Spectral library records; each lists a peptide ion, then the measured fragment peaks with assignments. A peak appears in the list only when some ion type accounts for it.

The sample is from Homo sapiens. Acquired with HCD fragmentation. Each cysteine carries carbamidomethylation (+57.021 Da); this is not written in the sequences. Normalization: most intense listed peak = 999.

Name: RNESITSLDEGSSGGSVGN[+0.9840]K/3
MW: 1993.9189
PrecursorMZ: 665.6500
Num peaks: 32
129.103 167 y1-H2O
147.113 181 y1
173.129 129 int SI-CO
201.124 170 int SI
217.082 105 int ES
229.118 110 int LD
245.077 282 int DE
302.098 110 int DEG
316.151 130 int SLD
319.162 367 y3
385.694 292 b7-H2O 2+
417.199 209 int TSLD
487.225 260 b4
505.263 117 y5
562.284 255 y6
572.315 159 a5
600.310 662 b5
619.307 741 y7
683.350 181 b6-H2O
701.358 520 b6
706.337 639 y8
770.381 480 b7-H2O
788.391 646 b7
793.370 413 y9
832.377 161 y10-H2O
850.392 999 y10
873.480 204 a8
901.478 476 b8
979.431 295 y11
1016.502 575 b9
1094.463 367 y12
1202.563 123 b11
How sure: 0.99

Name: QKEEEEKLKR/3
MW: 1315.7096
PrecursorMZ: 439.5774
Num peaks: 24
101.071 28 a1
102.055 63 Imm-E
175.119 182 y1
239.150 59 b2-H2O
240.134 115 b2-NH3
272.700 51 y4 2+
303.214 93 y2
328.216 100 y5-H2O 2+
337.222 83 y5 2+
369.176 42 b3-NH3
392.737 40 y6-H2O 2+
416.298 175 y3
433.574 565 precursor-H2O 3+
433.905 999 precursor-NH3 3+
457.262 50 y7-H2O 2+
466.262 32 y7 2+
521.780 123 y8-H2O 2+
530.785 168 y8 2+
544.393 71 y4
594.834 45 y9 2+
626.278 38 b5-H2O
627.268 35 b5-NH3
673.435 35 y5
755.322 39 b6-H2O
How sure: 0.99

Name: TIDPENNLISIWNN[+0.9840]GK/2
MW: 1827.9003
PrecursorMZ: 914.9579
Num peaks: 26
129.103 371 y1-H2O
187.144 784 a2
199.108 71 int PE-CO
204.135 244 y2
215.139 329 b2
227.103 122 int PE
319.162 339 y3
330.166 201 b3
341.147 75 int PEN
342.129 127 int DPE
433.204 392 y4
456.173 62 int DPEN
568.271 179 int PENNL
619.283 712 y5
681.357 149 int PENNLI
732.367 221 y6
741.866 71 y13-NH3 2+
750.377 516 y13 2+
819.397 999 y7
897.436 71 b8
932.483 460 y8
1045.565 231 y9
1159.608 143 y10
1273.660 258 y11
1499.742 208 y13
1614.793 162 y14
How sure: 0.99